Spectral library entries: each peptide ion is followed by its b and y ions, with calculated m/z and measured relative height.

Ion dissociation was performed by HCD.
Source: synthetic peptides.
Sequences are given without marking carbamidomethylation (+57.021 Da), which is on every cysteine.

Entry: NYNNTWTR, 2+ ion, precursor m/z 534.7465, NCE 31
mz:175.119 int:18 "y1"
mz:276.167 int:9 "y2"
mz:278.114 int:17 "b2"
mz:392.156 int:4 "b3"
mz:462.246 int:13 "y3"
mz:563.294 int:19 "y4"
mz:677.337 int:32 "y5"
mz:791.379 int:100 "y6"
mz:954.443 int:7 "y7"

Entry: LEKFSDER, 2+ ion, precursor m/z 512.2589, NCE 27
mz:175.119 int:7 "y1"
mz:243.134 int:24 "b2"
mz:304.162 int:90 "y2"
mz:327.148 int:1 "y5++"
mz:371.229 int:6 "b3"
mz:391.196 int:100 "y6++"
mz:419.188 int:3 "y3"
mz:455.717 int:25 "y7++"
mz:506.221 int:33 "y4"
mz:518.297 int:14 "b4"
mz:605.329 int:1 "b5"
mz:653.289 int:79 "y5"
mz:720.356 int:35 "b6"
mz:781.384 int:54 "y6"
mz:849.399 int:1 "b7"
mz:910.427 int:9 "y7"

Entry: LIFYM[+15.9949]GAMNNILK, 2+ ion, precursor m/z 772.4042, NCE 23
mz:147.113 int:12 "y1"
mz:227.175 int:40 "b2"
mz:260.197 int:13 "y2"
mz:374.244 int:22 "b3"
mz:487.324 int:3 "y4"
mz:504.254 int:11 "y9++"
mz:537.307 int:6 "b4"
mz:585.786 int:17 "y10++"
mz:601.367 int:6 "y5"
mz:659.320 int:100 "y11++"
mz:684.343 int:9 "b5"
mz:715.862 int:4 "y12++"
mz:732.407 int:15 "y6"
mz:741.364 int:4 "b6"
mz:803.444 int:5 "y7"
mz:812.401 int:9 "b7"
mz:860.466 int:48 "y8"
mz:943.442 int:5 "b8"
mz:1007.501 int:34 "y9"
mz:1170.565 int:28 "y10"
mz:1171.527 int:15 "b10"
mz:1284.612 int:8 "b11"
mz:1317.633 int:32 "y11"
mz:1397.696 int:3 "b12"